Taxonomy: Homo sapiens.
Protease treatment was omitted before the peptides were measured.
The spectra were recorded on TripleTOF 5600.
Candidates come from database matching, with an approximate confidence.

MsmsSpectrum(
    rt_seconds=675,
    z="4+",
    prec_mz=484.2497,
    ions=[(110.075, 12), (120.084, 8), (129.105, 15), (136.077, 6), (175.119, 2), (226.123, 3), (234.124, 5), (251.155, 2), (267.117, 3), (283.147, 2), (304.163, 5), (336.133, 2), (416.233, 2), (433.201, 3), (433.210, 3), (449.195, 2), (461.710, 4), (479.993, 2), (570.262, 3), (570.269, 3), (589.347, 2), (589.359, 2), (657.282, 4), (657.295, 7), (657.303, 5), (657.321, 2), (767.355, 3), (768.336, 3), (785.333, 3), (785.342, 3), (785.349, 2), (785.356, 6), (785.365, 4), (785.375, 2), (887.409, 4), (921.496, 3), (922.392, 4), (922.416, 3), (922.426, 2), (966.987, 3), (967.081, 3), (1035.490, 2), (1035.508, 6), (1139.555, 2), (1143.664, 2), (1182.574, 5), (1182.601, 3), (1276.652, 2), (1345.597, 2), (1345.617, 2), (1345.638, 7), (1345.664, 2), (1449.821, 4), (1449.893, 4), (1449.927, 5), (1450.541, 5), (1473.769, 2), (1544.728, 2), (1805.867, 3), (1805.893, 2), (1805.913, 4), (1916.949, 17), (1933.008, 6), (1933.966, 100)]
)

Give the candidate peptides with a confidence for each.
1. KNFAKYFLHQSHEER (0.99)

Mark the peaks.
y1 +R at 175.119, y2 +E at 304.163, y3 +E at 433.201, y4 +H at 570.262, y5 +S at 657.295, y6 +Q at 785.356, y7 +H at 922.416, y7^2 at 461.710, y8 +L at 1035.490, y9 +F at 1182.574, y10 +Y at 1345.638, y12 +AK at 1544.728, y14 +NF at 1805.867, b5 at 589.347, y6-18 at 767.355, y6-17 at 768.336, b2-17 at 226.123, prec-17^4 at 479.993, prec at 1933.966, imm. Y at 136.077

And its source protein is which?
Ferritin heavy chain (FTH1, P02794), residues 50 to 64.

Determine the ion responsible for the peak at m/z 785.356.
m/z 785.356 is assigned as y6, that is, the last 6 residues (QSHEER), charge 1+.